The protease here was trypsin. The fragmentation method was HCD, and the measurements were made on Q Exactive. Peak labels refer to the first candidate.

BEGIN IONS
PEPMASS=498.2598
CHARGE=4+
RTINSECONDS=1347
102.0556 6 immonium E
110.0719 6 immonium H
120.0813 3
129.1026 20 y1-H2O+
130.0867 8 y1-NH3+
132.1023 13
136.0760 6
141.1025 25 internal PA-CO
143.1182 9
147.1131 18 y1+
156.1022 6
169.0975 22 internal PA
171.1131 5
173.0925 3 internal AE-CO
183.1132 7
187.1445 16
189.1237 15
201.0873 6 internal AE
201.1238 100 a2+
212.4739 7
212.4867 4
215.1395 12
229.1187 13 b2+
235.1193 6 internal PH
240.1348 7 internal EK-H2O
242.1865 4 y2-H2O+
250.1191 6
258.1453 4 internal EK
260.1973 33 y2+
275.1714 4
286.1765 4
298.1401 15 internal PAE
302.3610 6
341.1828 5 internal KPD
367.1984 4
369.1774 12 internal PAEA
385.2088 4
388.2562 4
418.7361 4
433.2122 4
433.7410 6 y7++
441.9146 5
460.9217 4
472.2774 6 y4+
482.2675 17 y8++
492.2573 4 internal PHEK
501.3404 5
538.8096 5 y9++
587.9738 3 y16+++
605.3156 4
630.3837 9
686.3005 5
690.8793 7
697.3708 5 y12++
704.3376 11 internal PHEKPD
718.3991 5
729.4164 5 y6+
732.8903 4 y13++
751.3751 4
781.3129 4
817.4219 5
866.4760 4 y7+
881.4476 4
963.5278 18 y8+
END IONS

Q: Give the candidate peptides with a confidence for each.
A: DIPAEASTEIPHEKPDIK
P(correct): 0.99
Another precursor seems to contribute: IGHDKEALELLQK, charge 3, m/z 498.62; its peaks: 171.1131: b2+, 275.1714: y2+, 388.2562: y3+, 501.3404: y4+, 630.3837: y5+, 751.3751: b7+